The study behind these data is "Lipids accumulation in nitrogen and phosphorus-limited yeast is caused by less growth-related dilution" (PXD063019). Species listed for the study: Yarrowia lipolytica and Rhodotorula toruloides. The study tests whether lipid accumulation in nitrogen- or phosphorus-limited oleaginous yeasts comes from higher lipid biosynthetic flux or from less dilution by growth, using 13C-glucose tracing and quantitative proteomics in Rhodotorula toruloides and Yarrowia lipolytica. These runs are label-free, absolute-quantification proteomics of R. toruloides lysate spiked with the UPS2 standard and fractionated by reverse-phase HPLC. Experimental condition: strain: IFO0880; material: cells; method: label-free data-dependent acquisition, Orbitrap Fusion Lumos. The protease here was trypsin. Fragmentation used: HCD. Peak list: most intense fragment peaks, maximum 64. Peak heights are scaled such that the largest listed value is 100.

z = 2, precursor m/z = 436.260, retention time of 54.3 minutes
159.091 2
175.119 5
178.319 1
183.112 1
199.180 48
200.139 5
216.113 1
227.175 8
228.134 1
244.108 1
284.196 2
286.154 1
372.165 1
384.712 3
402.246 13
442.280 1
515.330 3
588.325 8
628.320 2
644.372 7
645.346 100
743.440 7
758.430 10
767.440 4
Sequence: LIGWGAVR (prob. 0.99)
Modifications: none; Backbone bonds with an ion: 5 of 7; Neutral mass: 870.505 Da
Ions assigned: 159.091 immonium W, 175.119 y1, 199.180 a2, 216.113 internal-GW-CO, 227.175 b2, 228.134 internal-GAV, 244.108 internal-GW, 284.196 b3, 286.154 y5-NH3++, 372.165 internal-GWGA, 402.246 y4, 588.325 y5, 628.320 y6-NH3, 645.346 y6, 758.430 y7